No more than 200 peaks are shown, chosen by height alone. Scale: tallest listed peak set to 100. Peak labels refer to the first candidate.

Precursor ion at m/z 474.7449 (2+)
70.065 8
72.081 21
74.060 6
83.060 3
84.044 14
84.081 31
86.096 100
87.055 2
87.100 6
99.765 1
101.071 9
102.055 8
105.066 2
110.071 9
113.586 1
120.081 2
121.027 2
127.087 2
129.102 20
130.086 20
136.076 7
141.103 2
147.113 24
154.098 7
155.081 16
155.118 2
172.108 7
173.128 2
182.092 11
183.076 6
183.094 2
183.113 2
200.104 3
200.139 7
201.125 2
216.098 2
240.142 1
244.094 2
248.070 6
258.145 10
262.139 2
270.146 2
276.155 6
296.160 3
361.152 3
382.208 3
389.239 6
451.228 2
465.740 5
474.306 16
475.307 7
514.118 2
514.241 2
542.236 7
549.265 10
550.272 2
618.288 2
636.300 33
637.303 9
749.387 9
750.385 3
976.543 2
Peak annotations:
y1 147.11
y2 276.16
y3 389.24
y4 549.27
y5 636.30
y6 749.39
b2 200.10
y1-H2O 129.10
y1-NH3 130.09
y2-H2O 258.15
y5-H2O 618.29
b2-H2O 182.09
b2-NH3 183.08
b3-NH3 296.16
b4-H2O 382.21
b5-H2O 542.24
a1 101.07
a2 172.11
prec-H2O^2+ 465.74
internal-LS-CO 173.13
internal-LS-H2O 183.11
internal-LS 201.13
internal-SC[+57.0215] 248.07
internal-LSC[+57.0215] 361.15
immonium E-H2O 84.04
immonium K-NH3 84.08
immonium L/I 86.10
immonium E 102.06
immonium L/I iso1 87.10
b2-H2O iso1 183.09
y4 iso1 550.27
y5 iso1 637.30
y6 iso1 750.39
Ranked matches:
#1 QALSC[+57.0215]LEK - 99%
Calculated monoisotopic mass: 947.4746 Da | Explained intensity: 73% | Order not shown by the fragments: Q1-A2

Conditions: Experimental condition: organism: Helicobacter pylori. Protease used: trypsin.